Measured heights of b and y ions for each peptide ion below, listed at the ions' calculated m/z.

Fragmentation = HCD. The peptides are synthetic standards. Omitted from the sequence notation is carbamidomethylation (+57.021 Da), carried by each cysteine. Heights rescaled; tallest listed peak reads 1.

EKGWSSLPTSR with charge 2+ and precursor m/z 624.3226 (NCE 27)
<peaks>
175.119;0.03 (y1)
258.145;0.10 (b2)
262.151;0.02 (y2)
315.166;0.11 (b3)
363.199;0.02 (y3)
443.227;0.04 (b8^2)
460.251;0.53 (y4)
501.246;0.12 (b4)
559.801;0.28 (y10^2)
573.336;0.13 (y5)
588.278;0.04 (b5)
660.367;0.34 (y6)
675.310;0.02 (b6)
747.400;0.83 (y7)
788.394;0.07 (b7)
933.479;0.21 (y8)
990.500;1.00 (y9)
</peaks>

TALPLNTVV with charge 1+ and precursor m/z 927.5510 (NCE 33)
<peaks>
173.092;0.88 (b2)
217.155;0.22 (y2)
286.176;0.62 (b3)
318.202;0.02 (y3)
383.229;0.98 (b4)
432.245;0.10 (y4)
496.313;0.24 (b5)
610.356;0.16 (b6)
642.382;1.00 (y6)
711.404;0.18 (b7)
755.466;0.22 (y7)
810.472;0.04 (b8)
</peaks>

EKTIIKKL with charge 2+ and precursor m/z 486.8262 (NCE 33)
<peaks>
132.102;0.16 (y1)
258.145;0.31 (b2)
260.197;0.78 (y2)
358.257;0.07 (y6^2)
359.193;0.19 (b3)
388.292;0.63 (y3)
421.279;0.40 (b7^2)
422.305;0.24 (y7^2)
472.277;0.06 (b4)
501.376;0.45 (y4)
614.460;0.33 (y5)
715.508;1.00 (y6)
841.551;0.18 (b7)
</peaks>

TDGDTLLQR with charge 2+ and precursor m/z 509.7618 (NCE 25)
<peaks>
175.119;0.10 (y1)
217.082;0.59 (b2)
274.103;0.10 (b3)
303.178;0.18 (y2)
389.130;0.14 (b4)
416.262;0.34 (y3)
459.238;0.02 (y8^2)
490.178;0.05 (b5)
529.346;0.24 (y4)
603.262;0.05 (b6)
630.393;0.37 (y5)
716.346;0.02 (b7)
745.420;0.13 (y6)
802.442;1.00 (y7)
844.405;0.01 (b8)
917.469;0.19 (y8)
</peaks>

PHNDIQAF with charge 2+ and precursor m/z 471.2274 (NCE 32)
<peaks>
166.086;1.00 (y1)
232.598;0.09 (b4^2)
235.119;0.27 (b2)
237.123;0.35 (y2)
289.140;0.07 (b5^2)
349.162;0.08 (b3)
353.169;0.09 (b6^2)
365.182;0.01 (y3)
388.688;0.02 (b7^2)
464.189;0.81 (b4)
577.273;0.59 (b5)
705.331;0.33 (b6)
776.369;0.12 (b7)
</peaks>

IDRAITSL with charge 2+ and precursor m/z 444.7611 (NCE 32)
<peaks>
132.102;1.00 (y1)
219.134;0.66 (y2)
229.118;0.18 (b2)
320.182;0.04 (y3)
335.698;0.02 (b6^2)
379.214;0.02 (b7^2)
385.219;0.19 (b3)
388.219;0.03 (y7^2)
456.257;0.25 (b4)
569.341;0.53 (b5)
660.404;0.09 (y6)
670.388;0.40 (b6)
757.420;0.44 (b7)
775.431;0.27 (y7)
</peaks>

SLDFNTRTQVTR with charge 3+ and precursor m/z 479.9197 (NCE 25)
<peaks>
201.123;0.08 (b2)
316.150;0.03 (b3)
431.249;0.02 (y7^2)
488.270;0.06 (y8^2)
561.804;0.18 (y9^2)
619.318;1.00 (y10^2)
675.860;0.02 (y11^2)
</peaks>

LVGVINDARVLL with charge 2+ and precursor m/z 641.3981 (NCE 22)
<peaks>
213.160;0.76 (b2)
270.181;0.28 (b3)
369.250;0.65 (b4)
457.277;0.06 (y8^2)
469.775;0.16 (b9^2)
482.334;0.25 (b5)
500.355;0.05 (y4)
519.309;0.19 (b10^2)
535.322;0.11 (y10^2)
571.393;0.13 (y5)
575.851;0.17 (b11^2)
584.856;0.14 (y11^2)
686.420;0.12 (y6)
711.404;0.07 (b7)
800.462;0.62 (y7)
913.547;1.00 (y8)
938.542;0.10 (b9)
1012.615;0.06 (y9)
1037.610;0.06 (b10)
1069.636;0.93 (y10)
</peaks>

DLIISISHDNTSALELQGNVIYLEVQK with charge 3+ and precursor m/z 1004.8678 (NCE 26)
<peaks>
229.118;0.08 (b2)
342.202;0.17 (b3)
374.240;0.33 (y3)
503.282;0.33 (y4)
616.366;0.08 (y5)
684.344;0.08 (b13^2)
740.886;0.17 (b14^2)
779.430;0.42 (y6)
805.407;0.33 (b15^2)
892.514;0.50 (y7)
954.489;0.17 (b18^2)
1061.045;0.42 (b20^2)
1105.625;0.17 (y9)
1162.647;1.00 (y10)
1290.705;0.42 (y11)
1367.680;0.42 (b13)
1403.789;0.17 (y12)
1480.764;0.17 (b14)
1609.807;0.42 (b15)
</peaks>

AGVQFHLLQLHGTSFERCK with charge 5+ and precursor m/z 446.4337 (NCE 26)
<peaks>
129.066;0.26 (b2)
147.113;0.07 (y1)
228.134;0.21 (b3)
232.126;0.05 (y3^2)
374.510;0.21 (y9^3)
412.205;0.02 (y10^3)
463.245;0.10 (y3)
492.586;0.17 (y12^3)
492.732;0.67 (y8^2)
530.280;0.19 (y13^3)
561.261;0.76 (y9^2)
575.967;0.98 (y14^3)
592.287;0.10 (y4)
617.803;0.36 (y10^2)
624.989;1.00 (y15^3)
667.676;0.38 (y16^3)
681.833;0.19 (y11^2)
738.375;0.40 (y12^2)
794.917;0.45 (y13^2)
826.388;0.12 (y6)
863.446;0.19 (y14^2)
927.435;0.02 (y7)
984.457;0.24 (y8)
</peaks>

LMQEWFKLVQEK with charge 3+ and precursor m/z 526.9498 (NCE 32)
<peaks>
147.113;0.16 (y1)
245.132;0.11 (b2)
276.155;0.15 (y2)
372.734;0.04 (y6^2)
373.190;0.03 (b3)
404.214;0.16 (y3)
446.269;0.07 (y7^2)
502.233;0.01 (b4)
503.282;0.24 (y4)
539.308;0.15 (y8^2)
603.830;0.20 (y9^2)
616.366;0.35 (y5)
667.859;0.59 (y10^2)
716.868;0.04 (b11^2)
733.379;1.00 (y11^2)
744.461;0.32 (y6)
891.530;0.32 (y7)
963.476;0.04 (b7)
1077.609;0.29 (y8)
1206.652;0.17 (y9)
</peaks>